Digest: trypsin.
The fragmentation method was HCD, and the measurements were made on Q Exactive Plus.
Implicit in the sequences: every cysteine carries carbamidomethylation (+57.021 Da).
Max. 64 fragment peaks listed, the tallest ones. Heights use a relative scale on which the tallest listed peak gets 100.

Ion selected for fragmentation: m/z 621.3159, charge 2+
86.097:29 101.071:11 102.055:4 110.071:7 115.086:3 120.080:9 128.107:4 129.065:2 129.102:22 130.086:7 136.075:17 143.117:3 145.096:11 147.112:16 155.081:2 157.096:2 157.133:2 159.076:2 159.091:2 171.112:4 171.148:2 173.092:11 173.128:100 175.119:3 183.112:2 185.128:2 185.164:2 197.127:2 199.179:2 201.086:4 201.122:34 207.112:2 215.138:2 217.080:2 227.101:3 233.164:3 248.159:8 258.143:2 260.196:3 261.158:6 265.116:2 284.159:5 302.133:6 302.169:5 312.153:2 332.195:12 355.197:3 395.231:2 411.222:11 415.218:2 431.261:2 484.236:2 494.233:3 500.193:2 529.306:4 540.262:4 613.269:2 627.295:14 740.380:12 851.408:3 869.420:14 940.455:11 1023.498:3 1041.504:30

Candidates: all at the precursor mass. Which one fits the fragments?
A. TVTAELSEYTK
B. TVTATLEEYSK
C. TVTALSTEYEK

Answer: A

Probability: 0.99
Peak assignments:
147.112,y1
248.159,y2
411.222,y3
540.262,y4
627.295,y5
740.380,y6
869.420,y7
940.455,y8
1041.504,y9
201.122,b2
302.169,b3
129.102,y1-H2O
130.086,y1-NH3
851.408,y7-H2O
1023.498,y9-H2O
183.112,b2-H2O
284.159,b3-H2O
355.197,b4-H2O
484.236,b5-H2O
173.128,a2
145.096,int(TA-CO)
155.081,int(TA-H2O)
173.092,int(TA)
201.086,int(AE)
217.080,int(SE)
265.116,int(YT)
302.133,int(TAE)
415.218,int(TAEL)
86.097,imm L/I
102.055,imm E
136.075,imm Y